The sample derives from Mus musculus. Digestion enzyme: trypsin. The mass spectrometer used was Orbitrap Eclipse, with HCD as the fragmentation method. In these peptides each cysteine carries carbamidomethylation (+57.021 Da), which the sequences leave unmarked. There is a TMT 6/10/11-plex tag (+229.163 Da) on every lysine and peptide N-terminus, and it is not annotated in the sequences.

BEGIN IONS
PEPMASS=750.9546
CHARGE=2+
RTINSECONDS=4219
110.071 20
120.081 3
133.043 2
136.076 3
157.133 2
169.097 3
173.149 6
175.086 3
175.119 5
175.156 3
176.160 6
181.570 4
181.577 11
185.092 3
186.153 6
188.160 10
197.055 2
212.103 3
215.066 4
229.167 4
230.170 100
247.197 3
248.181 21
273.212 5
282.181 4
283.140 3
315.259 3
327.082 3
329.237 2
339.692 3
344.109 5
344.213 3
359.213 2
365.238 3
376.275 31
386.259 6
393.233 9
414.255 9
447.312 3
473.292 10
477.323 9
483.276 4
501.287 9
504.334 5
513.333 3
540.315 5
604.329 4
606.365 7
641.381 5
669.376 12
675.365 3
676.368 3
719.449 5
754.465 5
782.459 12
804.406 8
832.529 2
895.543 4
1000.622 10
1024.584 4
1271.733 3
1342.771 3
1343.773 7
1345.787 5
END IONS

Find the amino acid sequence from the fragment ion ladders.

A precursor at m/z 750.9546 with charge 2+ means a neutral mass of 1499.895 Da.

y ions read from the C-terminal end; the starting point is water plus a proton (19.018):
y1 376.275: +357.257 = K(+229.16)
y2 477.323: +101.048 = T
y3 606.365: +129.042 = E
y4 719.449: +113.084 = L/I
y5 832.529: +113.080 = L/I
y7 1000.622: +168.093 = a gap (could be A + P, in either order)
The whole peptide (MH+) lies 500.28 above the last y ion, matching a gap (could be D + R, after taking off the terminal +229.16, in either order)

The b ladder begins at 1.007 (a proton) and is read from the N-terminus:
b2 414.255: +413.248 = a gap (could be P + S, after taking off the terminal +229.16, in either order)
b3 501.287: +87.032 = S
b5 669.376: +168.089 = a gap (could be A + P, in either order)
b6 782.459: +113.083 = L/I
b7 895.543: +113.084 = L/I
b8 1024.584: +129.041 = E
Step from the last b ion to MH+ less water: 458.31 = a gap (could be K(+229.16) + T, in either order)

Sequence with mass gaps: <413.248>S<168.089>LLETK. Each L may be isoleucine.

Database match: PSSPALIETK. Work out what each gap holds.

[TMT6plex]-PS weighs 413.248, for the gap of 413.248.
PA weighs 168.090, for the gap of 168.089.
Total: 1499.896 Da calculated, 1499.895 Da from the precursor.

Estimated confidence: 0.99
Annotation:
376.275: y1
477.323: y2
606.365: y3
719.449: y4
832.529: y5
1000.622: y7
414.255: b2
501.287: b3
669.376: b5
782.459: b6
895.543: b7
1024.584: b8
483.276: b3-H2O
386.259: a2
473.292: a3
641.381: a5
754.465: a6
282.181: internal PAL
230.170: cleaved tag